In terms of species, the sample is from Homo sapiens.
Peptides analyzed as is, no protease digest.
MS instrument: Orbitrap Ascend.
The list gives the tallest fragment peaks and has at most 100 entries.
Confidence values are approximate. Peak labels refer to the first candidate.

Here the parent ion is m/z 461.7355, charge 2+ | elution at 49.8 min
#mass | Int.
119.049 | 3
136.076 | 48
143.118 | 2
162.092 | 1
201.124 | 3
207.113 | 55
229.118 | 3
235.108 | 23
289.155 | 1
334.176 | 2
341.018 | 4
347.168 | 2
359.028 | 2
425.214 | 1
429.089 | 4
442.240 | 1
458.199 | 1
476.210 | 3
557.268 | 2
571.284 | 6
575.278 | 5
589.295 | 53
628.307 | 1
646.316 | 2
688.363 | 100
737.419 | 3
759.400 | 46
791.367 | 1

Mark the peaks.
589.295 y5, 688.363 y6, 759.400 y7, 235.108 b2, 334.176 b3, 791.367 b7, 229.118 y2-H2O, 442.240 y4-H2O, 571.284 y5-H2O, 207.113 a2, 458.199 int. EGRD, 136.076 Imm-Y

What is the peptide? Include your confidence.
YAVEGRDL, near certain